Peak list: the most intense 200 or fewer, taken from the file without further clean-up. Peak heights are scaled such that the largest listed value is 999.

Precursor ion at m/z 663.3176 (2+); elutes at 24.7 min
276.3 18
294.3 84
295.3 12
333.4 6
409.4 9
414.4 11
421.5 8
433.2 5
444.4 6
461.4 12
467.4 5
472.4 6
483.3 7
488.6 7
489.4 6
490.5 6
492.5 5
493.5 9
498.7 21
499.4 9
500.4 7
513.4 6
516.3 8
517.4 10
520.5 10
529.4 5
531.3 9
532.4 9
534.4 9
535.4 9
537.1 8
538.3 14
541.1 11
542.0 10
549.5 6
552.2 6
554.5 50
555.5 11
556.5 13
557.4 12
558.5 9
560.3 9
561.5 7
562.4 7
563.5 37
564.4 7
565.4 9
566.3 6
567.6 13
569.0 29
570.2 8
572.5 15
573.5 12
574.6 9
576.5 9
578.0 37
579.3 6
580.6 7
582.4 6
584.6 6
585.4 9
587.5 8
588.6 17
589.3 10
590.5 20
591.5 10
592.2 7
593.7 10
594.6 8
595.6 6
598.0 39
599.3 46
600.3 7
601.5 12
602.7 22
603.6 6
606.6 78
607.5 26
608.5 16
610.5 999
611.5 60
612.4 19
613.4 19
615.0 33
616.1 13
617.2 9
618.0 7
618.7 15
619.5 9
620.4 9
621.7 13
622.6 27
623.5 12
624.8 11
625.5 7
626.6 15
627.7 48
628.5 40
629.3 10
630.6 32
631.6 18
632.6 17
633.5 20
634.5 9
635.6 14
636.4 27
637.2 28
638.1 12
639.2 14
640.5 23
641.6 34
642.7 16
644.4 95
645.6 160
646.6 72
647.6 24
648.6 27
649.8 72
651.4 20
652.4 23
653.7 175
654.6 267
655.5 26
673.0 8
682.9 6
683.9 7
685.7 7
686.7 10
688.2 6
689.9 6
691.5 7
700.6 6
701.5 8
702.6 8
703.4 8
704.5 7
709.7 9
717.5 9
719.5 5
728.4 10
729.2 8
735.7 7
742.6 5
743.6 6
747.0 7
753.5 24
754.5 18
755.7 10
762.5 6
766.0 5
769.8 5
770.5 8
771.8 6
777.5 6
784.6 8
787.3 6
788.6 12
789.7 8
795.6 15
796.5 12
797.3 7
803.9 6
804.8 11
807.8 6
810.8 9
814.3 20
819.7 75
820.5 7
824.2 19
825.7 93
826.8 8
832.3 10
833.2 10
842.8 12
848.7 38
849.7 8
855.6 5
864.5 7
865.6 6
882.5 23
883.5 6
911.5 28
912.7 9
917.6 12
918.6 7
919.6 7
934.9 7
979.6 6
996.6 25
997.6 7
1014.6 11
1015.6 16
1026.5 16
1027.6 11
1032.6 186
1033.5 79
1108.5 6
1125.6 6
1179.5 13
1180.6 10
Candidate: LSENSKEEDFK, 99%
Formula: C56H88N14O23; Theoretical neutral mass: 1324.6147 Da; Matched intensity: 15%; Backbone bonds with an ion: 4 of 10; Source protein: Protocadherin Fat 3 (Fat3, Q8BNA6); Species: Mus musculus; Observed mass: 1324.621 Da
Annotated peaks: 294.3 is y2 | 563.5 is y9++ | 654.6 is p-H2O++ | 882.5 is y7 | 883.5 is y7 isotope | 996.6 is y8 | 997.6 is y8 isotope | 1032.6 is b9 | 1033.5 is b9 isotope

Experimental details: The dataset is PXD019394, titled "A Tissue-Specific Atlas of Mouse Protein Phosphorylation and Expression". Origin (species): Mus musculus. Recorded for this sample: run type: fraction series; material: brain; extract: whole proteome, in-gel tryptic digest; fraction: 1. Protease for the digest: trypsin. The instrument in this experiment was LTQ Orbitrap; ions were fragmented by CID. The fragment scans are low resolution (about ±0.5 m/z).